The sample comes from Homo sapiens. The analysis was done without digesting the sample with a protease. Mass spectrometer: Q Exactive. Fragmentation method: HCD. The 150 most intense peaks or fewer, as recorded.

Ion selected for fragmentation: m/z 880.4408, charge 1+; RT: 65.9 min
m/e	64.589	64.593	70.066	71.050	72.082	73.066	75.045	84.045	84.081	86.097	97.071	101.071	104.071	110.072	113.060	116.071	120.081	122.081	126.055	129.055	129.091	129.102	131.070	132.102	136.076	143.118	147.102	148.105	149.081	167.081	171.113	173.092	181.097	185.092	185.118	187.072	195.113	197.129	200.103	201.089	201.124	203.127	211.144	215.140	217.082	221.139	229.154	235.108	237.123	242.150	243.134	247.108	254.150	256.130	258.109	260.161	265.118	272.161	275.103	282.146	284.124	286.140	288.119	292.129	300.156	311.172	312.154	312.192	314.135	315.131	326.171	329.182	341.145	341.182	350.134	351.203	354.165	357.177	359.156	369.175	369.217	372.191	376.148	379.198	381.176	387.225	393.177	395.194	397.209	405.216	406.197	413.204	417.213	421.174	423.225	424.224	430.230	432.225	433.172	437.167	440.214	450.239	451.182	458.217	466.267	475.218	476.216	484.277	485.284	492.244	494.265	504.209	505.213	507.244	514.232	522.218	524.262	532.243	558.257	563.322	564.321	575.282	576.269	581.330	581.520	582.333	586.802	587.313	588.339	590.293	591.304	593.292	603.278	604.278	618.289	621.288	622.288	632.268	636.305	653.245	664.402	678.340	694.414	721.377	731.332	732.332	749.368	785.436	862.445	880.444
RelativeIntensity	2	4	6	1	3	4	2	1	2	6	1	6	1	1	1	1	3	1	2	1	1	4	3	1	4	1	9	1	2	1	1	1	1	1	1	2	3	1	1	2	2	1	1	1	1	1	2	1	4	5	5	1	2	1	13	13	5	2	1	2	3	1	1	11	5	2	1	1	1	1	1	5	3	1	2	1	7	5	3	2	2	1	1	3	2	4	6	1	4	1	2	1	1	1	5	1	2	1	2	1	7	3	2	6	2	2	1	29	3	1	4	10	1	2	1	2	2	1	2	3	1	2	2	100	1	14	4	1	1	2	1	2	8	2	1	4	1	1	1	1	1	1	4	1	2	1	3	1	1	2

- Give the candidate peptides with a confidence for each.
  - ADAVTYQL | confident

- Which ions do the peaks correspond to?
  72.082 V immonium, 84.045 Q-NH3 immonium, 86.097 L/I immonium, 101.071 Q immonium, 132.102 y1, 136.076 Y immonium, 187.072 b2, 242.150 y2-H2O, 258.109 b3, 260.161 y2, 329.182 a4, 357.177 b4, 405.216 y3-H2O, 423.225 y3, 424.224 y3 iso1, 440.214 b5-H2O, 507.244 y4-NH3, 593.292 a6, 603.278 b6-H2O, 604.278 b6-H2O iso1, 621.288 b6, 622.288 b6 iso1, 731.332 b7-H2O, 732.332 b7-H2O iso1, 880.444 precursor
Likely co-fragmented peptide: ADLPPPSAL/1 at m/z 880.48, with 300.156 b3, 387.225 y4, 397.209 b4, 484.277 y5, 494.265 b5, 581.330 y6, 694.414 y7